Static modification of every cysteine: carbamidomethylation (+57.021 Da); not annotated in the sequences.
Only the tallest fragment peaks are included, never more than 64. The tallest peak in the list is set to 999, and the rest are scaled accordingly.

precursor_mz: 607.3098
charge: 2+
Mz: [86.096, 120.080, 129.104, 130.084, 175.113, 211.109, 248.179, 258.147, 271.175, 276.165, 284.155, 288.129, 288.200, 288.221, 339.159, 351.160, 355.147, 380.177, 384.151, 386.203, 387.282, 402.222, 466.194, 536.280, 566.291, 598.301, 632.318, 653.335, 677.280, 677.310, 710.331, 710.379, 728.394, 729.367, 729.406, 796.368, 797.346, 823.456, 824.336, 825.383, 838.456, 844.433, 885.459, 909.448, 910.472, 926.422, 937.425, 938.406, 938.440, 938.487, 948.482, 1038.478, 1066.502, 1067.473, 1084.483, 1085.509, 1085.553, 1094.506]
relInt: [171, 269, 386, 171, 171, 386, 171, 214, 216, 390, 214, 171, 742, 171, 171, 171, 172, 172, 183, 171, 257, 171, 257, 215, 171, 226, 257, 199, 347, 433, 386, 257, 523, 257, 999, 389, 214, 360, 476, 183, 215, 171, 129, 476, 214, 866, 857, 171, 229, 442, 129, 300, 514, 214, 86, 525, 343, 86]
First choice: KFDLGSYDIR
Probability: 0.99
Elemental formula: C55H84N14O17
Calculated mass: 1212.6139 Da
Explained intensity: 27%
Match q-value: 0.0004
Protein: Endoplasmic reticulum aminopeptidase 2 (ERAP2, Q6P179)
Protein positions: 886-895
Species: Homo sapiens
Ions assigned: y2 = 288.200 | y4 = 566.291 | y5 = 653.335 | y6 = 710.331 | y8 = 938.440 | y9 = 1085.509 | b2 = 276.165 | b8 = 926.422 | y2-NH3 = 271.175 | y3-NH3 = 386.203 | a2 = 248.179 | precursor-H2O^2 = 598.301 | Imm-L/I = 86.096 | Imm-F = 120.080

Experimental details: The sample was sourced from Homo sapiens. Protease for the digest: trypsin. Data acquired on TripleTOF 5600.